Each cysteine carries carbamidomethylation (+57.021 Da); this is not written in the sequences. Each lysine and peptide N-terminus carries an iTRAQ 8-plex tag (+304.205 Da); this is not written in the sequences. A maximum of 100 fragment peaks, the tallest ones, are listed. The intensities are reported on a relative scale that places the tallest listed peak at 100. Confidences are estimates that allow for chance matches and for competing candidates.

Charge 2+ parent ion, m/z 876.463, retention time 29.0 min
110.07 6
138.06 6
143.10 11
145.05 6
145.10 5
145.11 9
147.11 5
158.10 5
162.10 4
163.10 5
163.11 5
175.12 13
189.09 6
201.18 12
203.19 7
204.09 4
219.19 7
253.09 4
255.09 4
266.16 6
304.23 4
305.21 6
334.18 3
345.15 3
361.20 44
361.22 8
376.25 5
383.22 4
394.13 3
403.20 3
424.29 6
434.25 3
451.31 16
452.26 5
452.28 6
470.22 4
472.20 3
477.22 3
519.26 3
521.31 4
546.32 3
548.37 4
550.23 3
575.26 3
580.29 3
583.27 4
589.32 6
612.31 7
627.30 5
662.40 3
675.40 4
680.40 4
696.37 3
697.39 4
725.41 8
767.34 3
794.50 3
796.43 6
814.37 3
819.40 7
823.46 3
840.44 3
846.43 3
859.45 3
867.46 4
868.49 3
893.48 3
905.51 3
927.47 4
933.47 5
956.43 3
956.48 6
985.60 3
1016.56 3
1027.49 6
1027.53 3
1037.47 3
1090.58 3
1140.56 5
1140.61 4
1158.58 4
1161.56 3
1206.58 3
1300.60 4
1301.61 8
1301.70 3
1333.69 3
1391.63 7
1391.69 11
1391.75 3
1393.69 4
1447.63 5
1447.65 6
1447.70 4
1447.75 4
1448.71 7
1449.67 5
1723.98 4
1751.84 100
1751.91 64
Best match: FCIAHTELDWR
Probability: 0.99
Calculated monoisotopic mass: 1750.8768 Da | Intensity explained: 22% | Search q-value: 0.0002 | Residues whose order the peaks leave open: T6-E7, L8-D9
Assigned peaks: Imm-H 110.07, y1+ 175.12, y2+ 361.20, a1+ 424.29, b1+ 452.28, y7-NH3++ 470.22, y4+ 589.32, b2+ 612.31, a3+ 697.39, b3+ 725.41, b4+ 796.43, y6+ 819.40, b5+ 933.47, y8+ 1027.49, y9+ 1140.56, y10+ 1300.60, b9+ 1391.69

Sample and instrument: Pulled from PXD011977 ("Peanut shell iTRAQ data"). The sample comes from Arachis hypogaea. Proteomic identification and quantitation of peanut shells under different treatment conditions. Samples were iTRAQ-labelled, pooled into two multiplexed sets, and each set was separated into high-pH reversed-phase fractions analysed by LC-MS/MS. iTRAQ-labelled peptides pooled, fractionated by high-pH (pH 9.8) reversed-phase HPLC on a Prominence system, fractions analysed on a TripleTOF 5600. Sample details: run type: fraction series; material: shell; extract: high-pH reversed-phase peptide fraction; itraq channels: mixed treatment conditions. enzyme=trypsin. The measurements were made on TripleTOF 5600.